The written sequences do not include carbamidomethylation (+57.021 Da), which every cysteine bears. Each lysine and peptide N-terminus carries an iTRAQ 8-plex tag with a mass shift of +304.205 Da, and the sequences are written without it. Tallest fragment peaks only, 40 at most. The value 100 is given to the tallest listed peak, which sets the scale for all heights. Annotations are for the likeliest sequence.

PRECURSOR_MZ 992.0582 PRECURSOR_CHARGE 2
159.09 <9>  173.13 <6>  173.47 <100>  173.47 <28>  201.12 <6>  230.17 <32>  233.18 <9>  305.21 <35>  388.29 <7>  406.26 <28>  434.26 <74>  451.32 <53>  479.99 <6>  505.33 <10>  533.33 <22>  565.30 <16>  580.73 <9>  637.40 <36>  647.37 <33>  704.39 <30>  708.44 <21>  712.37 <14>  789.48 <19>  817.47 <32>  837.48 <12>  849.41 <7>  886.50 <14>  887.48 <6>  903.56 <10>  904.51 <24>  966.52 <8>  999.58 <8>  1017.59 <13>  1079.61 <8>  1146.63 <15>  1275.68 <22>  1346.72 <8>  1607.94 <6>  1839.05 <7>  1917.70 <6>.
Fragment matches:
451.32 → y1 +K
637.40 → y2 +W
708.44 → y3 +A
837.48 → y4 +E
966.52 → y5 +E
1079.61 → y6 +L
434.26 → b1 +E
533.33 → b2 +V
647.37 → b3 +N
704.39 → b4 +G
817.47 → b5 +L
904.51 → b6 +S
1017.59 → b7 +L
1146.63 → b8 +E
1275.68 → b9 +E
1346.72 → b10 +A
886.50 → b6-H2O
887.48 → b6-NH3
999.58 → b7-H2O
406.26 → a1
505.33 → a2
789.48 → a5
173.13 → int(LS-CO)
201.12 → int(LS)
159.09 → immonium W
305.21 → cleaved tag
Candidate sequences:
1. EVNGLSLEEAWK | 0.99
Modified residues: only the fixed ones | Molecular formula: C75[13C]14H143N21[15N]2O27 | Precursor mass error: +4.2 ppm | Explained intensity: 68% | Bonds covered: 11 of 11 | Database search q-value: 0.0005 | From protein: NADPH-dependent alpha-keto amide reductase (YDL124W, Q07551) | Protein's organism: Saccharomyces cerevisiae | Observed mass: 1982.102 Da | Order not fixed by the main ion series: none

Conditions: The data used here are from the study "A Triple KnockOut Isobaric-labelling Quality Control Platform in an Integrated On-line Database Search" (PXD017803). The origin of the sample is Saccharomyces cerevisiae. The sample was digested using trypsin. Fragmentation type: HCD.